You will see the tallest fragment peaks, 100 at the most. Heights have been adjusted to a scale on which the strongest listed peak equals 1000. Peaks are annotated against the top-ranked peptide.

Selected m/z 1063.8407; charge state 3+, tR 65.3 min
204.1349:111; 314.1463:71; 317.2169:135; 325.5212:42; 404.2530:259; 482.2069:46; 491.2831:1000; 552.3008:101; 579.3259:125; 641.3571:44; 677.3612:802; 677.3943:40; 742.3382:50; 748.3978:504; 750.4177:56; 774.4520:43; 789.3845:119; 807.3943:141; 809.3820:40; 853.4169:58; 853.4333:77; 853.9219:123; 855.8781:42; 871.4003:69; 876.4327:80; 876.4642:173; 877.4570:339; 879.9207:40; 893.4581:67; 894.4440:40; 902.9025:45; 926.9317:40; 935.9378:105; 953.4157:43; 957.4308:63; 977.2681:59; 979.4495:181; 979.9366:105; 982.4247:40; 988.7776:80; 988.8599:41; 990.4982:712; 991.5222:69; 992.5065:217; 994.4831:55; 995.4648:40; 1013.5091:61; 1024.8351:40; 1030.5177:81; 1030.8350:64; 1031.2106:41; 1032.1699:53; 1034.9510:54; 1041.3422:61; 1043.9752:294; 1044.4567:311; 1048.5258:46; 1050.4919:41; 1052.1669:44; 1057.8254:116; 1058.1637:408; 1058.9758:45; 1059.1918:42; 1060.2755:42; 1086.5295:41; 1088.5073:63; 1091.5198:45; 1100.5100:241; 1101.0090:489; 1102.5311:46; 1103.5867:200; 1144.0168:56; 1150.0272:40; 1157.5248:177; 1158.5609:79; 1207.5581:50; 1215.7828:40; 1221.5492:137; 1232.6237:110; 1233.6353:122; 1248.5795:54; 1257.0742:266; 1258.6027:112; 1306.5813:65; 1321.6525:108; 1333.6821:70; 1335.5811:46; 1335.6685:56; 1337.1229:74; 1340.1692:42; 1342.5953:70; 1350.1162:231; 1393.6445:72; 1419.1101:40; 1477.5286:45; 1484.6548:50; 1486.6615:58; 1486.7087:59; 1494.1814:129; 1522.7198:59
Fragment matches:
204.1349	y2+
314.1463	int NQA
317.2169	y3+
404.2530	y4+
491.2831	y5+
552.3008	y10++
579.3259	b5+
677.3612	y6+
748.3978	y7+
789.3845	b14++
853.4169	b15++
871.4003	y15++
876.4642	y8+
926.9317	y16-NH3++
979.4495	b17++
990.4982	y9+
1034.9510	b18-H2O++
1043.9752	b18++
1057.8254	p-H2O+++
1058.1637	p-NH3+++
1091.5198	b19-H2O++
1100.5100	b19++
1101.0090	b19++ 13C
1103.5867	y10+
1157.5248	b20++
1207.5581	b11+
1221.5492	b21++
1232.6237	y11+
1233.6353	y11+ 13C
1248.5795	b22-NH3++
1257.0742	b22++
1333.6821	y12+
1350.1162	b23++
1393.6445	b24++
1484.6548	y13+
Assignment: LIQSHPESAEDLQEKC[+47.9847]TELNQAWSSLGK, probable, 90%
PTMs: trioxidation on C16; Molecular formula: C134H213N37O51S; Intensity explained: 63%; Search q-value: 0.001; From protein: Spectrin alpha chain, non-erythrocytic 1 (SPTAN1, Q13813)

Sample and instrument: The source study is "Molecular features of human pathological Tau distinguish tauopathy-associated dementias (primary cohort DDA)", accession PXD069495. The sample under study is from Homo sapiens. Protease: trypsin. Data were collected on timsTOF Pro.